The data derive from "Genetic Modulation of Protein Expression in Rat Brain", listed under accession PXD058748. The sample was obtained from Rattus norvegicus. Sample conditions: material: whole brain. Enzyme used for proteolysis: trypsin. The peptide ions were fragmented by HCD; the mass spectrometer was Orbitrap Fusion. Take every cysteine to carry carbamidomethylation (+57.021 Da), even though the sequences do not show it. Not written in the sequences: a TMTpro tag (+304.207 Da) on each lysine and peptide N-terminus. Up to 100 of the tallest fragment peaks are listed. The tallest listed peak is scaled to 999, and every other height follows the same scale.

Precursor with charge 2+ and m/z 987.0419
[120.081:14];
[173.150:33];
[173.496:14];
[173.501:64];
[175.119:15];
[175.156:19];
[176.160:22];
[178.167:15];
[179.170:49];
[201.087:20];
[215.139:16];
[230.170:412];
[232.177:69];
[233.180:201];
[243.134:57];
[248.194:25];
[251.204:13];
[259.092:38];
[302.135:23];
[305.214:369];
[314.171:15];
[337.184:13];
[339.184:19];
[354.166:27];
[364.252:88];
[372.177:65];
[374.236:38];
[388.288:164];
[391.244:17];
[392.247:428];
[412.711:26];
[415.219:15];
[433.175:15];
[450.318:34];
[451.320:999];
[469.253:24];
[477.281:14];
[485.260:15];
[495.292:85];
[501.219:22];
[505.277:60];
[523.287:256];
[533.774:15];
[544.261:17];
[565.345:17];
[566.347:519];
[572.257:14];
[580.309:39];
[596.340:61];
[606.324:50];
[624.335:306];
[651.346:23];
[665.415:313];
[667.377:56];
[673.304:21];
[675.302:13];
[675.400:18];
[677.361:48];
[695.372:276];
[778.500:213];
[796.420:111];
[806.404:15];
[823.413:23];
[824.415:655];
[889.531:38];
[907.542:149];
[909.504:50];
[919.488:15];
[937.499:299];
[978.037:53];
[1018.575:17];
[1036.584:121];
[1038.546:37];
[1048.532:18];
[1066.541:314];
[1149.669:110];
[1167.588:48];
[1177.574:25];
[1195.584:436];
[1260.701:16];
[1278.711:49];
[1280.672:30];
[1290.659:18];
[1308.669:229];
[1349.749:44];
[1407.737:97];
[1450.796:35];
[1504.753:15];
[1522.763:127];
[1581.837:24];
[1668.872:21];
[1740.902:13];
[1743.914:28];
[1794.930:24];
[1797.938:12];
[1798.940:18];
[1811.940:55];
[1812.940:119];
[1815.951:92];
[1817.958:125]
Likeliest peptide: SMTAELEELVDK [confident, 99%]
Elemental formula: C73[13C]14H147N15[15N]4O29S
Monoisotopic mass: 1972.0684 Da
Precursor mass error: +0.4 ppm
Share of listed intensity explained: 79%
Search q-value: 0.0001
Explained peaks: y1 at 451.320 | b5 at 824.415 | y2 at 566.347 | b8 at 1195.584 | b1 at 392.247 | cleaved tag at 305.214 | b7 at 1066.541 | y3 at 665.415 | b3 at 624.335 | b6 at 937.499 | b4 at 695.372 | b2 at 523.287 | b9 at 1308.669 | y4 at 778.500 | y5 at 907.542 | b11 at 1522.763 | y6 at 1036.584 | a5 at 796.420 | y7 at 1149.669 | b10 at 1407.737 | a1 at 364.252 | a2 at 495.292 | ELE internal at 372.177 | a3 at 596.340 | b2-H2O at 505.277 | EL internal at 243.134 | a4 at 667.377 | parent-H2O++ at 978.037 | b3-H2O at 606.324 | a6 at 909.504 | y8 at 1278.711 | b4-H2O at 677.361 | a8 at 1167.588 | y9 at 1349.749 | EE internal at 259.092 | y5-H2O at 889.531 | a7 at 1038.546 | y10 at 1450.796 | a9 at 1280.672 | ELE-H2O internal at 354.166 | b8-H2O at 1177.574 | y11 at 1581.837 | TAE internal at 302.135 | ELEE internal at 501.219 | AE internal at 201.087 | b9-H2O at 1290.659 | b7-H2O at 1048.532 | y6-H2O at 1018.575 | y8-H2O at 1260.701 | EL-CO internal at 215.139 | b6-H2O at 919.488 | TAEL internal at 415.219 | b5-H2O at 806.404 | LEEL internal at 485.260 | MTAE internal at 433.175 | AEL internal at 314.171 | b11-H2O at 1504.753